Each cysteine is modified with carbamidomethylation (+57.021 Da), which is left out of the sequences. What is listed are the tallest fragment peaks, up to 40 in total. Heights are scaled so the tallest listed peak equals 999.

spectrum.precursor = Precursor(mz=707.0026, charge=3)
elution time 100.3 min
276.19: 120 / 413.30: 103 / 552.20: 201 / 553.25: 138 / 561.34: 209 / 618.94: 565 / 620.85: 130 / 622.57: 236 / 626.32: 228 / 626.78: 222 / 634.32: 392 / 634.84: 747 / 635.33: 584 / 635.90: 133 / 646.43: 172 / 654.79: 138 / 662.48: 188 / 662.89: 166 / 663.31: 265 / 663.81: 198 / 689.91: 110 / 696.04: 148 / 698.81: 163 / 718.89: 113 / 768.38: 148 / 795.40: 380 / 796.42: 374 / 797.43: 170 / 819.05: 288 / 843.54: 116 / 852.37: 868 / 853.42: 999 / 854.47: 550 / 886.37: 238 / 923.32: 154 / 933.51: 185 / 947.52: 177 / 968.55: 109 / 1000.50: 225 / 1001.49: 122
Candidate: FQHPTLAGPGNFGGWFEEK
Certainty: strong, 90%
PTMs: none
Chemical formula: C100H135N25O27
Monoisotopic mass: 2117.9959 Da
Matched intensity: 22%
Order not fixed by the main ion series: F1-H3, P4-L6, A7-F12, G13-W15, F16-K19
Fragment matches:
276.19: 120 (y(2) or b(2)) / 413.30: 103 (b(3)) / 552.20: 201 (y(4)) / 553.25: 138 (unassigned) / 561.34: 209 (unassigned) / 618.94: 565 (unassigned) / 620.85: 130 (unassigned) / 622.57: 236 (unassigned) / 626.32: 228 (unassigned) / 626.78: 222 (unassigned) / 634.32: 392 (y(11)^2+ or b(12)^2+) / 634.84: 747 (unassigned) / 635.33: 584 (unassigned) / 635.90: 133 (unassigned) / 646.43: 172 (unassigned) / 654.79: 138 (unassigned) / 662.48: 188 (unassigned) / 662.89: 166 (y(12)^2+ or b(13)^2+) / 663.31: 265 (unassigned) / 663.81: 198 (unassigned) / 689.91: 110 (unassigned) / 696.04: 148 (unassigned) / 698.81: 163 (y(13)^2+) / 718.89: 113 (unassigned) / 768.38: 148 (unassigned) / 795.40: 380 (b(7) or y(6)) / 796.42: 374 (unassigned) / 797.43: 170 (unassigned) / 819.05: 288 (unassigned) / 843.54: 116 (unassigned) / 852.37: 868 (y(7)) / 853.42: 999 (unassigned) / 854.47: 550 (unassigned) / 886.37: 238 (unassigned) / 923.32: 154 (unassigned) / 933.51: 185 (unassigned) / 947.52: 177 (unassigned) / 968.55: 109 (unassigned) / 1000.50: 225 (unassigned) / 1001.49: 122 (unassigned)

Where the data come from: The sample originates from Prymnesium parvum. The proteins had been digested by trypsin. The mass spectrometer used was Orbitrap Fusion, with CID as the fragmentation method. Expect fragment mass errors of up to 0.5 m/z.